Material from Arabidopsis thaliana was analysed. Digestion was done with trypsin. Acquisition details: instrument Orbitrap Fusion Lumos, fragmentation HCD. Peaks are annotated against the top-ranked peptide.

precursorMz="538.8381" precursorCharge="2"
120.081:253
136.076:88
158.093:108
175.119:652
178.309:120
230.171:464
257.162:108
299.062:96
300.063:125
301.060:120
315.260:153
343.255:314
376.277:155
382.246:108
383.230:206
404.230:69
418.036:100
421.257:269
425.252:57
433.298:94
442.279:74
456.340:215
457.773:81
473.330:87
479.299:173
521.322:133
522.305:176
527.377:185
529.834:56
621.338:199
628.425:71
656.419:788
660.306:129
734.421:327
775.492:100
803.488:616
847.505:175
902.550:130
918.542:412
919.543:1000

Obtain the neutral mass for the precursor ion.
1075.662 Da, where the mass equals 2 times (m/z − 1.00728).

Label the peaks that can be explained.
656.419 b4, 175.119 y1, 803.488 b5, 230.171 whole tag, 734.421 y6, 343.255 b1, 421.257 y3, 120.081 Imm-F, 456.340 b2, 621.338 y5, 527.377 b3, 315.260 a1, 902.550 b6, 257.162 y2-NH3, 158.093 y1-NH3, 775.492 a5, 628.425 a4, 404.230 y3-NH3, 529.834 parent-H2O 2+

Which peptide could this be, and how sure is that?
[+229.1629]-LIAEFVR
Confidence in the match: high

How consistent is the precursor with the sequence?
The mass error is +2.2 ppm, as the calculated m/z is 538.8369.